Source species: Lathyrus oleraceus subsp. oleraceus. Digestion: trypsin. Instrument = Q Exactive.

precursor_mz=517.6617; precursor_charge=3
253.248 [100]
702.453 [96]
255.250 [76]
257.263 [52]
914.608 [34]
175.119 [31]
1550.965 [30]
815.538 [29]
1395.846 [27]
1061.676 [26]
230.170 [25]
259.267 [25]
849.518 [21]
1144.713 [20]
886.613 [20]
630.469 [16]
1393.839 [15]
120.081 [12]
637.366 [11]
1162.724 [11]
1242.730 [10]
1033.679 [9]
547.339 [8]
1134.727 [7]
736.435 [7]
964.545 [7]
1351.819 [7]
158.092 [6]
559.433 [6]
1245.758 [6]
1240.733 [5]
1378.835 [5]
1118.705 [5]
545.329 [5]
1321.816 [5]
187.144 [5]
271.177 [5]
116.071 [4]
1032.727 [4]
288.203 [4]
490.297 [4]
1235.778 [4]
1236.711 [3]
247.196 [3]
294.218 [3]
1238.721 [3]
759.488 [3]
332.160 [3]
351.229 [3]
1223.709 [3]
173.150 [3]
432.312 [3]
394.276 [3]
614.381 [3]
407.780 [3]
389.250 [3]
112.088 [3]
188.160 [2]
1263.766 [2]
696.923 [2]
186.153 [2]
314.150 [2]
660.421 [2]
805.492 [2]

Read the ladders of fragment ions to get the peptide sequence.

The neutral mass calculated from the precursor m/z 517.6617 and charge 3+ is 1549.963 Da.

y ions, from the C-terminus, starting at water plus a proton (19.018):
y1 175.119: +156.101 = R
y2 288.203: +113.084 = L/I
y3 389.250: +101.047 = T
y4 490.297: +101.047 = T
y5 637.366: +147.069 = F
y6 736.435: +99.069 = V
y7 849.518: +113.083 = L/I
y8 964.545: +115.027 = D
The last y ion falls 586.43 short of MH+, which corresponds to K(+229.16) with the terminal +229.16

With a proton (1.007) as the starting point, the b ladder from the N-terminus reads:
b2 702.453: +701.446 = maybe D + K(+229.16), after taking off the terminal +229.16; order not shown
b3 815.538: +113.085 = L/I
b4 914.608: +99.070 = V
b5 1061.676: +147.068 = F
b6 1162.724: +101.048 = T
b7 1263.766: +101.042 = T
From the end of the b ladder to the whole peptide (MH+, less water): 269.19 = maybe L/I + R; order not shown

The spectrum is assigned to [TMT6plex]-K[TMT6plex]DLVFTTIR, calculated mass 1549.960 Da. The masses do not tell L from I, so that choice is not read from the ladders.

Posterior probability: 99%
Fragment assignments: y1 (175.119) | y2 (288.203) | y3 (389.250) | y4 (490.297) | y5 (637.366) | y6 (736.435) | y7 (849.518) | y8 (964.545) | b1²⁺ (294.218) | b2 (702.453) | b3 (815.538) | b4 (914.608) | b5 (1061.676) | b6 (1162.724) | b7 (1263.766) | y1-NH3 (158.092) | y2-NH3 (271.177) | b6-H2O (1144.713) | b7-H2O (1245.758) | a1 (559.433) | a4 (886.613) | a5 (1033.679) | a6 (1134.727) | a7 (1235.778) | prec (1550.965) | imm. R-NH3 (112.088) | imm. F (120.081) | cleaved tag (230.170)